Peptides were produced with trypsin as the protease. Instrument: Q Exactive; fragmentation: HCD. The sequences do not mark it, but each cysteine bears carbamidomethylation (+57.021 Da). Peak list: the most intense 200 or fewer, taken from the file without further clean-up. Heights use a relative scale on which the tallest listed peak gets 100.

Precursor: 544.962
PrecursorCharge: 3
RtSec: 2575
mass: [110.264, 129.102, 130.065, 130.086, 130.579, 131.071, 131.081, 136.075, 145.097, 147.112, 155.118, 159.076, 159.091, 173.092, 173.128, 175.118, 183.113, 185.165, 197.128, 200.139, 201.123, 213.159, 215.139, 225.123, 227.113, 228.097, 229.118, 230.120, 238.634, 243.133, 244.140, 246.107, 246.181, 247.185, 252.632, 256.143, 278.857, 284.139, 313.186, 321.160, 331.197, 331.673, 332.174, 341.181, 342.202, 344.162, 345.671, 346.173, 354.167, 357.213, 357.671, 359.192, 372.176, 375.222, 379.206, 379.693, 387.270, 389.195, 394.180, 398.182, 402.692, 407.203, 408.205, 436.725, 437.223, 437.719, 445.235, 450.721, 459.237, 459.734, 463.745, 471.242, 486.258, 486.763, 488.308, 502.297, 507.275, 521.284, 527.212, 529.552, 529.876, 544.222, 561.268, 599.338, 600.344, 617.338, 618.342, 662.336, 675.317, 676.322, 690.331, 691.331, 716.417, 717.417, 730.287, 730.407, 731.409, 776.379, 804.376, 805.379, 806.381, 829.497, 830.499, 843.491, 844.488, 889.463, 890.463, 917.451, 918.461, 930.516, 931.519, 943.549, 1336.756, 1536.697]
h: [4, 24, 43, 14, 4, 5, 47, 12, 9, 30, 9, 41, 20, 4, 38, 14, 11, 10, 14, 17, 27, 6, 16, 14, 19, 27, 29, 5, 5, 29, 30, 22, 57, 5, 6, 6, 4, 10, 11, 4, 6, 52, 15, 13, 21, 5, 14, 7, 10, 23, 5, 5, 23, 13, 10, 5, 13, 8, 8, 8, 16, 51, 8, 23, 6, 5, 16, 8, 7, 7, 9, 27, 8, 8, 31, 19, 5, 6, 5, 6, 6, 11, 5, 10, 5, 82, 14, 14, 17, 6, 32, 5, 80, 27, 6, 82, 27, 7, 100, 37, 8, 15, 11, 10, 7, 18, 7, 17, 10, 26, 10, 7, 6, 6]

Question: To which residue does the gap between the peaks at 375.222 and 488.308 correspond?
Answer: That is a gap of 113.086, so it matches leucine or isoleucine (L/I) (residue mass 113.084).

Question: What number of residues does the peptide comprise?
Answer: 13 amino acid residues.

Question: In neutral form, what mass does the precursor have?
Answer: Mass (neutral) 1631.864 Da, computed as (m/z − 1.00728) × 3.

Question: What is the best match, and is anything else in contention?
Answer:
* SRYPWNIVEIEVK 99%

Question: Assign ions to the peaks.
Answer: y1-18 = 129.10, y1-17 = 130.09, immonium Y = 136.08, y1 = 147.11, immonium W = 159.09, b2-17 = 227.11, b2 = 244.14, y2 = 246.18, y2 13C = 247.19, b4^2 = 252.63, int. IVE = 342.20, b5^2 = 345.67, b5^2 13C = 346.17, int. EIE-18 = 354.17, y3-18 = 357.21, int. EIE = 372.18, y3 = 375.22, a3 = 379.21, b3-18 = 389.20, b6-17^2 = 394.18, int. PWN = 398.18, b6^2 = 402.69, b3 = 407.20, b3 13C = 408.21, b7-17^2 = 450.72, b7^2 = 459.24, int. VEIE = 471.24, y4 = 488.31, y5-18 = 599.34, y5-18 13C = 600.34, a5 = 662.34, b5 = 690.33, b5 13C = 691.33, y6 = 716.42, y6 13C = 717.42, a6 = 776.38, b6 = 804.38, b6 13C = 805.38, b6 13C2 = 806.38, y7 = 829.50, y7 13C = 830.50, y8 = 943.55
Probably mixed in: SASILDDVLR [z=2] - b2 = 159.08, y1 = 175.12, b3 = 246.11, b4 = 359.19, y3 = 387.27, y4 = 502.30, y6 = 730.41, y7 = 843.49